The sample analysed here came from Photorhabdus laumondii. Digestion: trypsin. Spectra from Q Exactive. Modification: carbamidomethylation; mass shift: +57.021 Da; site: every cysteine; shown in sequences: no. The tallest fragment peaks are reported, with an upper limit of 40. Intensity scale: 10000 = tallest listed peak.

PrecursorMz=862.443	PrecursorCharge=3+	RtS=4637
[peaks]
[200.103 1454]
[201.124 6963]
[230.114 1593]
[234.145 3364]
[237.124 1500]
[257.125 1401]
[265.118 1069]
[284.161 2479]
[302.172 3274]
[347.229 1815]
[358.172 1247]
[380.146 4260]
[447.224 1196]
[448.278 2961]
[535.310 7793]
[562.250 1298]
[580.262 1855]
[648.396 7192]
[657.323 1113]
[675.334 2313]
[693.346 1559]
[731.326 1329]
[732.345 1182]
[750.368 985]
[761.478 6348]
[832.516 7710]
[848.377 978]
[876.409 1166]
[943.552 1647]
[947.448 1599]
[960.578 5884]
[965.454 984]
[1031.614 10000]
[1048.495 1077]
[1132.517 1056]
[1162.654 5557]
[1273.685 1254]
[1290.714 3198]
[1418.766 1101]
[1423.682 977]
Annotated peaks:
AQ internal: 200.103
b2: 201.124
TQ internal: 230.114
y2: 234.145
TY-CO internal: 237.124
QQ internal: 257.125
TY internal: 265.118
b3-H2O: 284.161
b3: 302.172
y3: 347.229
TQQ internal: 358.172
TYD internal: 380.146
b4-H2O: 447.224
y4: 448.278
y5: 535.310
b5-H2O: 562.250
b5: 580.262
y6: 648.396
b6-H2O: 675.334
b6: 693.346
b7: 750.368
y7: 761.478
y8: 832.516
b9-H2O: 876.409
y9-NH3: 943.552
b10-H2O: 947.448
y9: 960.578
b10: 965.454
y10: 1031.614
b11-H2O: 1048.495
y11: 1162.654
y12-NH3: 1273.685
y12: 1290.714
y13: 1418.766
b14: 1423.682
Best match: TVTYDLGGSATTQQMAQAIISTLSK - 99%
Modified residues: none | Monoisotopic mass: 2584.3054 Da | Explained intensity: 95% | Bond coverage: 18 of 24 | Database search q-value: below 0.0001 | Protein match: Isocitrate/isopropylmalate dehydrogenase family protein (GPY51_18835, A0A6L9JSR8) | Position in protein: 340-364